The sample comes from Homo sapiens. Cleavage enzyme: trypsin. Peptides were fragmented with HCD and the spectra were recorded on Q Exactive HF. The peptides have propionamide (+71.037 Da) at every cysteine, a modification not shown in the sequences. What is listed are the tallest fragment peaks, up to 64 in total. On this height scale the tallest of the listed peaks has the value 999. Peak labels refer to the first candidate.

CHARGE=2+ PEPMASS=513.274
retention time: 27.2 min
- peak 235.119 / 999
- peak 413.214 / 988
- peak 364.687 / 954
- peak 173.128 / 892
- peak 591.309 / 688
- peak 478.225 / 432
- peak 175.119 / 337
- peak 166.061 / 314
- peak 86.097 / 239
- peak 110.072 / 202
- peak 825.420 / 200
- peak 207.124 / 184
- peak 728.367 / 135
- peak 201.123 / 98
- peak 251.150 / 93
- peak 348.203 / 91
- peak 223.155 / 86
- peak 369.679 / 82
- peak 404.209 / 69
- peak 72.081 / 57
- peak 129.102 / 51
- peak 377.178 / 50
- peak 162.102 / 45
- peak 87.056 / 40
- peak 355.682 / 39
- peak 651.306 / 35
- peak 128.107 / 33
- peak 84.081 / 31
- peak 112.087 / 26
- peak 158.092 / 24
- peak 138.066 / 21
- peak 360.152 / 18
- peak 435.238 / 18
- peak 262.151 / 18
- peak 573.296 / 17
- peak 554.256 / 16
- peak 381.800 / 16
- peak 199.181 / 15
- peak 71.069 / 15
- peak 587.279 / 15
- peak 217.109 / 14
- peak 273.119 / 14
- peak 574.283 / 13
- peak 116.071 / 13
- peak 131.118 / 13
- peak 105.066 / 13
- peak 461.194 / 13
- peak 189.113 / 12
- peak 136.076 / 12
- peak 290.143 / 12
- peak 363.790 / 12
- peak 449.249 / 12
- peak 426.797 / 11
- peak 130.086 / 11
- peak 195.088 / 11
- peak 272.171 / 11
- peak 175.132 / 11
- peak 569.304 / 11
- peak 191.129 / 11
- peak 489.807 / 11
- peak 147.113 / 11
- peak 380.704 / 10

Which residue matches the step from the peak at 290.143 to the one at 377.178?
Between the peaks lies a gap of 87.035, matching serine (S), for which the residue mass is 87.032.

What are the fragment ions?
86.097 [L/I immonium]; 110.072 [H immonium]; 112.087 [R-NH3 immonium]; 158.092 [y1-NH3]; 173.128 [a2]; 175.119 [y1]; 201.123 [b2]; 207.124 [int PH-CO]; 223.155 [int HI-CO]; 235.119 [int PH]; 251.150 [int HI]; 273.119 [y2-NH3]; 290.143 [y2]; 348.203 [int IPH]; 355.682 [y6-H2O++]; 360.152 [y3-NH3]; 364.687 [y6++]; 377.178 [y3]; 404.209 [y7-H2O++]; 413.214 [y7++]; 435.238 [b4]; 449.249 [int PHIT]; 461.194 [y4-NH3]; 478.225 [y4]; 573.296 [y5-H2O]; 574.283 [y5-NH3]; 591.309 [y5]; 651.306 [int PHITSD]; 728.367 [y6]; 825.420 [y7]

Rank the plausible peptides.
SIPHITSDR
Conf.: 99%
Other candidates: n/a